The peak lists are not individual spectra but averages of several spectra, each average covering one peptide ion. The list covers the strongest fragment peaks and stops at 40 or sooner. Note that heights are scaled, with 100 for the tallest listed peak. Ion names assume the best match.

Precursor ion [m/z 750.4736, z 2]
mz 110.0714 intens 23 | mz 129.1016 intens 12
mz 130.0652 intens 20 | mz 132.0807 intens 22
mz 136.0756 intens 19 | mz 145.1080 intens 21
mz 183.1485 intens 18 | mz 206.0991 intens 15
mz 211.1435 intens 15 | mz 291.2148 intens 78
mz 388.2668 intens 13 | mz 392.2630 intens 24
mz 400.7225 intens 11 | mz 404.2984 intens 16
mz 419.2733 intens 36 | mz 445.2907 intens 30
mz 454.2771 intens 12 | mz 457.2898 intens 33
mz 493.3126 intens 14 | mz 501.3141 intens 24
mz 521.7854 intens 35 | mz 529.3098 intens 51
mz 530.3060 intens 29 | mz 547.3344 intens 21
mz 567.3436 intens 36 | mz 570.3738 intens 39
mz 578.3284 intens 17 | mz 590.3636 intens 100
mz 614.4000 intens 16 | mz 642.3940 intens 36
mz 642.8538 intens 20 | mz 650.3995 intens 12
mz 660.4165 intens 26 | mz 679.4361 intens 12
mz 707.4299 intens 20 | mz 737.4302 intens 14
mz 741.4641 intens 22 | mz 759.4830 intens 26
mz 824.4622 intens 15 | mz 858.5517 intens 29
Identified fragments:
145.1080	cleaved tag
291.2148	y(1)
419.2733	y(3)
501.3141	a(4)
529.3098	b(4)
530.3060	y(4)-NH3
547.3344	y(4)
614.4000	a(5)
642.3940	b(5)
660.4165	y(5)
741.4641	b(6)
759.4830	y(6)
858.5517	y(7)
Peptide candidates: {"(+144.10)-SSPLIVVIQGAK(+144.10)": 0.99}
PTMs: an iTRAQ 4-plex tag on the N-terminus and an iTRAQ 4-plex tag on K12; Formula: C63[13C]6H122N16[15N]2O18; Calculated mass: 1498.9326 Da; Intensity explained: 40%; Backbone bonds with an ion: 7 of 11

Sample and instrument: In terms of species, the sample is from Plasmodium falciparum. Ion dissociation was performed by HCD.